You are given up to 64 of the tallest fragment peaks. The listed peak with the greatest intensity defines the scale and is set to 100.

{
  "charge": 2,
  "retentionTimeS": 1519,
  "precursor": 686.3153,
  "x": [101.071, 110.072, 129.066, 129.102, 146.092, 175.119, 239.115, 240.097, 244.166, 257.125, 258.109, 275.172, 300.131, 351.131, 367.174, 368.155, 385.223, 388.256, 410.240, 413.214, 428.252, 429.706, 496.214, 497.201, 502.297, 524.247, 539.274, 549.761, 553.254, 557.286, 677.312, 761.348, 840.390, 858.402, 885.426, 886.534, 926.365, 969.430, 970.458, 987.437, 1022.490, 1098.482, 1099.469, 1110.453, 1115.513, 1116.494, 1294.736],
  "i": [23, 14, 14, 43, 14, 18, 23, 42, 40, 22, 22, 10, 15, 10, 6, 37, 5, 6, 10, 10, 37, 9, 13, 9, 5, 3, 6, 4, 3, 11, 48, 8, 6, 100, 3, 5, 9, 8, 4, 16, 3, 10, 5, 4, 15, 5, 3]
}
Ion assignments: 244.166 y2, 428.252 y4, 557.286 y5, 761.348 y7, 858.402 y8, 429.706 y8^2, 987.437 y9, 1115.513 y10, 257.125 b2, 129.102 y1-18, 410.240 y4-18, 539.274 y5-18, 840.390 y8-18, 969.430 y9-18, 1098.482 y10-17, 239.115 b2-18, 240.097 b2-17, 367.174 b3-18, 368.155 b3-17, 496.214 b4-18, 497.201 b4-17, 926.365 b8-18, 1110.453 b10-18, 101.071 a1, 677.312 prec-18^2, 258.109 internal QE
Peptide call: QQQEPTCEPSPK [almost certain]
Molecular formula: C56H90N16O22S; Theoretical neutral mass: 1370.6136 Da; Precursor error: +1.8 ppm; Explained intensity: 79%; Bonds covered: 7 of 11; Protein: High mobility group protein HMGI-C (Hmga2, P52927)

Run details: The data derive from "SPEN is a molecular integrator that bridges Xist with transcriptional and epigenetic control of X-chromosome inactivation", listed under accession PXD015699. Origin (species): Mus musculus. Recorded for this sample: material: nuclear extract; extract: GFP-trap immunoprecipitate. enzyme=trypsin. Instrument: Q Exactive HF-X (fragmentation by HCD).